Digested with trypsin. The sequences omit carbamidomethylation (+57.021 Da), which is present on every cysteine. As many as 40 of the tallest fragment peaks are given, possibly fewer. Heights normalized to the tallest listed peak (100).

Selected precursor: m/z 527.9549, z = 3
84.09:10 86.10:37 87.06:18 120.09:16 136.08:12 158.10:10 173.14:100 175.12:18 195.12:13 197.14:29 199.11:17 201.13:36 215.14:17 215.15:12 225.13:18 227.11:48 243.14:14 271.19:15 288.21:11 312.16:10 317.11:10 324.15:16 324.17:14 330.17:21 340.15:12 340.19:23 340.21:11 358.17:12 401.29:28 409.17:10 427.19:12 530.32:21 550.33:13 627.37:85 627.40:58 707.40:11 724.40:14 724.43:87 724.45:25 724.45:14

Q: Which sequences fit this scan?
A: SIEIDSNVPPEILR (high, 99%)

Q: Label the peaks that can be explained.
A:
ion	m/z
a2	173.14
y1	175.12
b2	201.13
y2-NH3	271.19
y2	288.21
b3-H2O	312.16
internal DSN	317.11
internal PPE	324.15
b3	330.17
internal PEI	340.19
internal EID	358.17
y3	401.29
y4	530.32
internal PPEIL	550.33
y5	627.37
y6-NH3	707.40
y6	724.43

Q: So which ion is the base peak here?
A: The ion observed at m/z 173.14 is a2. It represents the first 2 residues (SI), charge 1+, minus CO.

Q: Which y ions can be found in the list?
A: y1, y2, y3, y4, y5 and y6.

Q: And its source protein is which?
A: ATP-dependent protease ATPase subunit HslU (hslU, O25254, Helicobacter pylori), residues 182 to 195.

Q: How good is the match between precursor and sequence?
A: Against the calculated m/z of 527.9543, the error is +1.2 ppm.